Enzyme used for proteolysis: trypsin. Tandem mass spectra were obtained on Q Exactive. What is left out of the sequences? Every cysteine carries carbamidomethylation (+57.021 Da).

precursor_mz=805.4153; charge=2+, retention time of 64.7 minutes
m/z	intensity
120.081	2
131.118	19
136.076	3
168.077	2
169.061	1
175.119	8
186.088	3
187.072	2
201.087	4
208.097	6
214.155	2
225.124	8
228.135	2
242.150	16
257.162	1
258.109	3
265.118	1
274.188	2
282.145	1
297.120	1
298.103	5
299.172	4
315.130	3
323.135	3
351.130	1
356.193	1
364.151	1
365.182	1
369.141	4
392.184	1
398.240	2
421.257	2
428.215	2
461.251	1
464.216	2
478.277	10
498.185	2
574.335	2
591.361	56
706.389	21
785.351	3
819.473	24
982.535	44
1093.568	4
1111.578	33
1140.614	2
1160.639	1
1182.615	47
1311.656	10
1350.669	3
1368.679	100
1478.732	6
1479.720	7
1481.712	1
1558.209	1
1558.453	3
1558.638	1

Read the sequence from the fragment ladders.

A precursor at m/z 805.4153 with charge 2+ means a neutral mass of 1608.816 Da.

Beginning at water plus a proton (19.018), read the y ions from the C-terminus:
y1 175.119: +156.101 = R
y2 274.188: +99.069 = V
y3 421.257: +147.069 = F
y4 478.277: +57.020 = G
y5 591.361: +113.084 = L/I
y6 706.389: +115.028 = D
y7 819.473: +113.084 = L/I
y8 982.535: +163.062 = Y
y9 1111.578: +129.043 = E
y10 1182.615: +71.037 = A
y11 1311.656: +129.041 = E
y12 1368.679: +57.023 = G
MH+ minus the last y ion: 241.14 = a gap (could be L/I + Q, in either order)

b series read N-terminus first; origin at a proton (1.007):
b2 242.150: +241.143 = a gap (could be L/I + Q, in either order)
b3 299.172: +57.022 = G
b4 428.215: +129.043 = E

Partial sequence: [241.143 Da]GEAEYLDLGFVR. Read L as L or I.

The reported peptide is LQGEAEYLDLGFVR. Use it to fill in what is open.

241.143: LQ, 241.143 by calculation
Its calculated mass is 1608.815 Da, and the precursor gives 1608.816.

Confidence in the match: 99%
Explained peaks: 120.081 -> imm. F | 136.076 -> imm. Y | 169.061 -> internal-GE-H2O | 175.119 -> y_1 | 186.088 -> internal-QG | 187.072 -> internal-GE | 201.087 -> internal-EA | 214.155 -> a_2 | 225.124 -> b_2-NH3 | 242.150 -> b_2 | 257.162 -> y_2-NH3 | 258.109 -> internal-GEA | 274.188 -> y_2 | 282.145 -> b_3-NH3 | 297.120 -> internal-QGE-H2O | 299.172 -> b_3 | 315.130 -> internal-QGE | 364.151 -> internal-AEY | 392.184 -> internal-YLD | 421.257 -> y_3 | 428.215 -> b_4 | 461.251 -> y_4-NH3 | 478.277 -> y_4 | 574.335 -> y_5-NH3 | 591.361 -> y_5 | 706.389 -> y_6 | 819.473 -> y_7 | 982.535 -> y_8 | 1093.568 -> y_9-H2O | 1111.578 -> y_9 | 1182.615 -> y_10 | 1311.656 -> y_11 | 1350.669 -> y_12-H2O | 1368.679 -> y_12 | 1478.732 -> y_13-H2O | 1479.720 -> y_13-NH3